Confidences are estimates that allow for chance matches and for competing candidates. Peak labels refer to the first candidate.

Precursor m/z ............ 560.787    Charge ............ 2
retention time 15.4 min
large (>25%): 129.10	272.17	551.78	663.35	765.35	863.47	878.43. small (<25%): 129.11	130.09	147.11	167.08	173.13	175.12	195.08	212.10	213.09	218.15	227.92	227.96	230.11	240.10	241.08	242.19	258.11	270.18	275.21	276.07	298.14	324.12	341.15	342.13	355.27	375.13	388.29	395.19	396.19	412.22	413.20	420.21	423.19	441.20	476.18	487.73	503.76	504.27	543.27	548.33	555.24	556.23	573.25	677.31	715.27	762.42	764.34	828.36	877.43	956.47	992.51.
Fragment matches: 129.10 -> y1-H2O, 663.35 -> y5, 551.78 -> parent-H2O++, 863.47 -> y7, 762.42 -> y6, 548.33 -> y4, 242.19 -> internal-LK, 275.21 -> y2, 147.11 -> y1, 342.13 -> b3-NH3, 230.11 -> a2, 555.24 -> b5-H2O, 715.27 -> b6-H2O, 258.11 -> b2, 130.09 -> y1-NH3, 241.08 -> b2-NH3, 556.23 -> b5-NH3, 476.18 -> internal-TVDC(cam), 992.51 -> y8, 828.36 -> b7-H2O, 487.73 -> b8++, 441.20 -> b4-NH3, 573.25 -> b5, 341.15 -> b3-H2O, 388.29 -> y3, 240.10 -> b2-H2O
Match: QETVDC(cam)LKK
ID confidence: confident
Other possibilities: nothing close
PTMs: carbamidomethylation on C6
Formula: C46H81N13O17S
Calculated mass: 1119.5594 Da

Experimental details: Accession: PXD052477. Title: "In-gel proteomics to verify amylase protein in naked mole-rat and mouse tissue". The study covers Mus musculus and Heterocephalus glaber. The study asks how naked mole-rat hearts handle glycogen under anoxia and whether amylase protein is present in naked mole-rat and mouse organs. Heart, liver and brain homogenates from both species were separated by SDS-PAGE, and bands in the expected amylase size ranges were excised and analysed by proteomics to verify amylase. Tissue homogenized in RIPA, SDS-PAGE, gel bands (22-65 kDa) excised, reduced, alkylated, trypsin digested, StageTip cleanup; nanoLC C18 on Orbitrap Exploris 480 with FAIMS (-40/-60 V), DDA top 12. Sample conditions: extract: in-gel tryptic digest. Protein cleavage by trypsin. Acquisition: HCD on Orbitrap Exploris 480.